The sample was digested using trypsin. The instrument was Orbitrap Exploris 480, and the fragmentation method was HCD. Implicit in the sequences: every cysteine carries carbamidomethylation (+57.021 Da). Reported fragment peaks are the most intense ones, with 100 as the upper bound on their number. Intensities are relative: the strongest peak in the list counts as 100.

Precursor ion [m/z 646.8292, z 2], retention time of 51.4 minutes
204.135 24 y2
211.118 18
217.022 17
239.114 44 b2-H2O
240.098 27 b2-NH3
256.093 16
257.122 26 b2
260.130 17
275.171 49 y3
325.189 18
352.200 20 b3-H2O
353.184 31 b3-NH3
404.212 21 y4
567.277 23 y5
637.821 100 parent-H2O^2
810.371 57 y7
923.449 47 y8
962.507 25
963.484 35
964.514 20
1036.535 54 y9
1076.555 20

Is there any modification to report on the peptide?
No modification to report.

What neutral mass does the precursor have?
1291.644 Da, the result of (m/z minus 1.00728) times 2.

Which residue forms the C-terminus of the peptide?
K, lysine.

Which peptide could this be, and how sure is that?
QQIINEYEAGK
Probability correct: 99%
Also possible: none close

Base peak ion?
The ion observed at m/z 637.821 is parent-H2O^2. It represents the whole peptide after loss of water.